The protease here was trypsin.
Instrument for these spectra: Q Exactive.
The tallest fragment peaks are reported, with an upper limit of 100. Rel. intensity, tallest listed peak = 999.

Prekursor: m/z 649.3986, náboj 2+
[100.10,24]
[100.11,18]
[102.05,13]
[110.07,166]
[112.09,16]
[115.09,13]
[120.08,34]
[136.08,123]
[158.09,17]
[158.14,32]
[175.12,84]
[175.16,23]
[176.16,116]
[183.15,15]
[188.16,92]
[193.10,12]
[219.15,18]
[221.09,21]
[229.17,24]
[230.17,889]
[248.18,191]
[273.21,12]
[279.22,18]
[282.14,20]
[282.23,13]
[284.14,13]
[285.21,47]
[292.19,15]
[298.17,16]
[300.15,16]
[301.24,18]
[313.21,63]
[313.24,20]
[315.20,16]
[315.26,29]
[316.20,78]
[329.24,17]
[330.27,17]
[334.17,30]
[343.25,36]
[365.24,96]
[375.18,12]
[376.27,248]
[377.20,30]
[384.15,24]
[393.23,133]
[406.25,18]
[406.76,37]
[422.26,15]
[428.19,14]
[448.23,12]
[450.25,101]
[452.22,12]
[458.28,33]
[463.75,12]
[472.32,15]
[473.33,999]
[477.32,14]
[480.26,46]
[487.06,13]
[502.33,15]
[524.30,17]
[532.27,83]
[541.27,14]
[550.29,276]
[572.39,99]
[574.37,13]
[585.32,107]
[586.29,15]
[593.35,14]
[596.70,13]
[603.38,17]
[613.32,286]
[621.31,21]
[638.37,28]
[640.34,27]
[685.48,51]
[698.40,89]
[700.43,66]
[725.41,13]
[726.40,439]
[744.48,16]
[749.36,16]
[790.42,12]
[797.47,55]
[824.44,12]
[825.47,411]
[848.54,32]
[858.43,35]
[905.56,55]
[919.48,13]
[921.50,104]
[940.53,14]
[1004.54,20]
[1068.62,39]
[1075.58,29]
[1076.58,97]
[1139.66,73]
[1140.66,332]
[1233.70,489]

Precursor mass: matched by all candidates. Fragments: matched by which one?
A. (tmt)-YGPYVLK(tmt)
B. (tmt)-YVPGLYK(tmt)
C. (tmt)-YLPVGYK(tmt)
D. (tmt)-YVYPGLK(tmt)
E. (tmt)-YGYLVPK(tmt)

It is E, (tmt)-YGYLVPK(tmt). In terms of matched b and y ions, the counts are 5 for A, 3 for B, 4 for C, 3 for D and 11 for E.

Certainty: 0.99
Peaks accounted for:
ion	m/z
Y immonium	136.08
internal GY-28	193.10
internal GY	221.09
whole tag	230.17
internal GYL	334.17
a1	365.24
y1	376.27
b1	393.23
a2	422.26
b2	450.25
y2	473.33
y3	572.39
a3	585.32
b3	613.32
y4	685.48
a4	698.40
b4	726.40
a5	797.47
b5	825.47
y5	848.54
y6	905.56